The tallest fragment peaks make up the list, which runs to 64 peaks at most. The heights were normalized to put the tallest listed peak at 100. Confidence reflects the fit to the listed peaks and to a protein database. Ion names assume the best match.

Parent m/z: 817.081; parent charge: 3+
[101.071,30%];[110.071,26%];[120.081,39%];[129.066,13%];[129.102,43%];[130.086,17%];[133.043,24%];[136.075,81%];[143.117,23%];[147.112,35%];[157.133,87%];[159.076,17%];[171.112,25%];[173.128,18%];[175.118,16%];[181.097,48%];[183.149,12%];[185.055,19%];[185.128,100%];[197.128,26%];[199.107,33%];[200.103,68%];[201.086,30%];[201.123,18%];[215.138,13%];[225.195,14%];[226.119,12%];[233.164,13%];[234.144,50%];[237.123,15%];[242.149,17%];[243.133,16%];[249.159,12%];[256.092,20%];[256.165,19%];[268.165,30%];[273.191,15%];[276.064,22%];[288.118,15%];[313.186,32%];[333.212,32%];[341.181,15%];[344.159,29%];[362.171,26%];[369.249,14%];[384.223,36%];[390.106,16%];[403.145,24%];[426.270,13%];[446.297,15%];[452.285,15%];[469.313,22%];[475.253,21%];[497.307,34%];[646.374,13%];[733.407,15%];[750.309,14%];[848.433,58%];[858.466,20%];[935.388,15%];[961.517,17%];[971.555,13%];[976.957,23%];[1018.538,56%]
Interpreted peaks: 185.128: b2; 157.133: a2; 136.075: Y immonium; 200.103: internal AQ; 848.433: y8; 1018.538: y10; 234.144: y2; 181.097: internal PT-H2O; 129.102: y1-H2O; 384.223: b4; 147.112: y1; 497.307: b5; 199.107: internal PT; 313.186: internal LAQ; 333.212: y3; 101.071: Q immonium; 201.086: internal AE; 344.159: internal PTY-H2O; 362.171: internal PTY; 171.112: internal GL; 403.145: internal DSAE; 133.043: C(cam) immonium; 143.117: internal GL-CO; 976.957: y18 2+; 469.313: a5; 276.064: internal C(cam)D; 475.253: internal LPTY; 858.466: b8; 256.165: b3; 961.517: y9; 159.076: internal SA; 242.149: internal QL; 130.086: y1-NH3; 390.106: internal C(cam)DN; 243.133: internal EI; 733.407: y7; 446.297: y4; 288.118: internal SAE; 750.309: internal PTYIC(cam)D; 971.555: b9; 646.374: y6; 215.138: y4-NH3 2+; 426.270: internal LAQL; 129.066: internal AG
Ranking: {"ALAQLPTYIC(cam)DNAGLDSAEIVSK": 0.99}
Modified residues: carbamidomethylation on C10; Molecular formula: C106H173N27O37S; Monoisotopic mass: 2448.2206 Da; Intensity explained: 79%; Bonds covered: 15 of 22; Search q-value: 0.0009; Protein: T-complex protein 1 subunit beta (bma-cct-2, A0A0K0IYP3); Protein positions: 436-458; Taxon: Brugia malayi

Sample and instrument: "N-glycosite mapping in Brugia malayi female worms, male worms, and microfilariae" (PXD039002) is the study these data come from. The sample originates from Brugia malayi. Experimental condition: material: microfilariae; time: microfilariae; treatment: PNGase F deglycosylation in 18O water; extract: total tryptic peptides (no enrichment). Enzymatic digestion was performed using trypsin. MS2 spectra: HCD, acquired on Q Exactive.